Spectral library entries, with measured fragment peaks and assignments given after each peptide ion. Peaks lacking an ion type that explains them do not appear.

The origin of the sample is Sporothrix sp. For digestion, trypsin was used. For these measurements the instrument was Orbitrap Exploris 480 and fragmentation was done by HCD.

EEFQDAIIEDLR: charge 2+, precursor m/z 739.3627
m=120.081 i=100 = immonium F
m=175.119 i=38 = y1
m=259.092 i=19 = b2
m=288.204 i=33 = y2
m=532.269 i=11 = y4
m=645.359 i=32 = y5
m=758.440 i=19 = y6
m=829.480 i=23 = y7
m=944.502 i=31 = y8
Confidence: 99%

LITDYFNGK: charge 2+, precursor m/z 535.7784
m=120.081 i=74 = immonium F
m=129.102 i=42 = y1-H2O
m=130.086 i=12 = y1-NH3
m=136.076 i=52 = immonium Y
m=147.113 i=21 = y1
m=186.125 i=8 = y2-H2O
m=199.181 i=100 = a2
m=204.135 i=12 = y2
m=227.176 i=21 = b2
m=318.178 i=18 = y3
m=380.145 i=14 = internal-TDY
m=465.248 i=15 = y4
m=628.309 i=20 = y5
m=743.330 i=10 = y6
m=827.357 i=10 = y7-NH3
m=844.385 i=56 = y7
Confidence: 99%

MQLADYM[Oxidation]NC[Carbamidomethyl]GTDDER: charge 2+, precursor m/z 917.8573
m=136.076 i=7 = immonium Y
m=175.119 i=41 = y1
m=242.150 i=6 = internal-QL
m=243.081 i=16 = b2-NH3
m=260.106 i=100 = b2
m=300.155 i=7 = internal-LAD
m=304.162 i=45 = y2
m=373.190 i=29 = b3
m=419.187 i=13 = y3
m=444.227 i=7 = b4
m=534.218 i=7 = y4
m=692.284 i=19 = y6
m=852.314 i=16 = y7
m=966.340 i=14 = y8
m=1049.388 i=13 = y9-CH4SO
m=1113.382 i=12 = y9
m=1212.455 i=18 = y10-CH4SO
m=1276.451 i=15 = y10
m=1327.482 i=23 = y11-CH4SO
m=1391.473 i=18 = y11
m=1398.521 i=24 = b12-H2O
m=1462.524 i=23 = y12
m=1511.607 i=18 = y13-CH4SO
m=1575.594 i=15 = y13
Confidence: 99%